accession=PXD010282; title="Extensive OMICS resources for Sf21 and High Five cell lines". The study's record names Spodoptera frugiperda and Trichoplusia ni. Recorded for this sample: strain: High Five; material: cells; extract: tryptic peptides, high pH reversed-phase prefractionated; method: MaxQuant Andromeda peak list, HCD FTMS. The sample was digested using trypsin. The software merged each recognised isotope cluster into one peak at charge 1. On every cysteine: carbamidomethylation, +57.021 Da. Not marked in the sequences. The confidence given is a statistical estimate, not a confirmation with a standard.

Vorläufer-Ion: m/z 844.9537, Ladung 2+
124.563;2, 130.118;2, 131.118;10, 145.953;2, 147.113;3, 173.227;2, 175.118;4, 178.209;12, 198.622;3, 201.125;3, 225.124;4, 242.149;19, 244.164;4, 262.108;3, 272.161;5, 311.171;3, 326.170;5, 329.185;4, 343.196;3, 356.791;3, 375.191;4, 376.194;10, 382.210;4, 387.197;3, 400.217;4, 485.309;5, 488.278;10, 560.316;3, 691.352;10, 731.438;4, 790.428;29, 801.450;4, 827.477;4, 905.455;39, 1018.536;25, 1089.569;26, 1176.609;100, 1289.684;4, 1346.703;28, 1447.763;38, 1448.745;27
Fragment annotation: 175.118: y1, 560.316: y5, 691.352: y6, 790.428: y7, 905.455: y8, 1018.536: y9, 1089.569: y10, 1176.609: y11, 1289.684: y12, 1346.703: y13, 1447.763: y14, 242.149: b2, 343.196: b3, 400.217: b4, 225.124: b2-NH3, 326.170: b3-NH3, 382.210: b4-H2O, 272.161: int TGI
Possible sequences:
#1 IQTGISAIDVMNSIAR - 99%
Calculated monoisotopic mass: 1687.8927 Da
Backbone bonds with an ion: 11 of 15
Observed mass: 1687.893 Da
Termini: one end was not made by the enzyme